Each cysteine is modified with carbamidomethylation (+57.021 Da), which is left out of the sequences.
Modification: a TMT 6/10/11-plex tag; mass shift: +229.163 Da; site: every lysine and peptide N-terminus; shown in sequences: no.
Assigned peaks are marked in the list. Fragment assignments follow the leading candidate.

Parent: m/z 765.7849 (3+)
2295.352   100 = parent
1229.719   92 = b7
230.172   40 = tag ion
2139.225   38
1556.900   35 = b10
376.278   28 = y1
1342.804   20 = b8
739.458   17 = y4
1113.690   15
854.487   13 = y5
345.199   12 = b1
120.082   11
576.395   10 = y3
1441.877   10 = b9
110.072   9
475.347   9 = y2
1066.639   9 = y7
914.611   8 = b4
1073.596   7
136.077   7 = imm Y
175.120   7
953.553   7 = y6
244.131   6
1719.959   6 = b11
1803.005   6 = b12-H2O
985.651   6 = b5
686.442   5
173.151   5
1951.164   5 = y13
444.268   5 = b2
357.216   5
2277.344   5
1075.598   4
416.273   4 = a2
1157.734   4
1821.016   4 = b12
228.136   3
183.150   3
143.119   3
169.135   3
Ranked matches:
#1 DVLKAEDIVDYTVK	confident, 99%
Modified residues: only the fixed ones
Elemental formula: C96[13C]12H178N19[15N]3O31
Calculated monoisotopic mass: 2294.3342 Da
Mass error: -0.6 ppm
Observed mass: 2294.333 Da

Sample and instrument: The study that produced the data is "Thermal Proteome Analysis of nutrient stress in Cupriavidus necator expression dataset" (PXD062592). Source species: Cupriavidus necator H16. Conditions of this sample: strain: H16; material: cells. Proteins were proteolysed with trypsin. Data were collected on Q Exactive. Processing: isotope clusters collapsed and converted to charge 1; other peaks left as measured.